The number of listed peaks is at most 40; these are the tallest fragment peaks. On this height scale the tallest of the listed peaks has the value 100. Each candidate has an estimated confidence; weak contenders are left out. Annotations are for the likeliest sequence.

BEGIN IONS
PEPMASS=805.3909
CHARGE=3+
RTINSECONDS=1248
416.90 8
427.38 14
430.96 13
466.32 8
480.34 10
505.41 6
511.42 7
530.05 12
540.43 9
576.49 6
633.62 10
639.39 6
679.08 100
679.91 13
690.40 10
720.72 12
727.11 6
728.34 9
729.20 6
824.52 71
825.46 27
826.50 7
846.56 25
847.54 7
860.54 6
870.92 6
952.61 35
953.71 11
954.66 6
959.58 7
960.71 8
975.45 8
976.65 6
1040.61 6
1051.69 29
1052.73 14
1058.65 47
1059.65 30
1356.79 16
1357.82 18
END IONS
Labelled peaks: 430.96: b9++, 480.34: b10++, 505.41: y4, 530.05: b11++, 576.49: y5, 679.08: y15++, 720.72: b16++, 728.34: y16++, 846.56: y9, 847.54: y9 isotope, 860.54: b9, 959.58: b10, 975.45: y10, 1040.61: b11-H2O, 1058.65: b11, 1059.65: b11 isotope, 1356.79: y15
Match: AQGGHSQGHVVPGGGLEGGGVASQDR
Est. probability: 90%
Other contenders: none in contention
Modifications: none | Precursor error: +1.1 ppm | Bond coverage: 7 of 25 | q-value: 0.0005 | Protein: Scaffold attachment factor B2 (SAFB2, Q14151) | Residues: 907-932 | Order not fixed by the main ion series: A1-H9, P12-L16, G18-V21, S23-R26

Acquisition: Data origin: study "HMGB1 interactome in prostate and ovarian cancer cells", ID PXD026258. The specimen is from Homo sapiens. Sample details: material: cancer cells. Digestion was done with trypsin. Precursors were fragmented using CID; instrument: LTQ Orbitrap Velos. Low-resolution MS/MS; allow 0.5 m/z on fragment masses.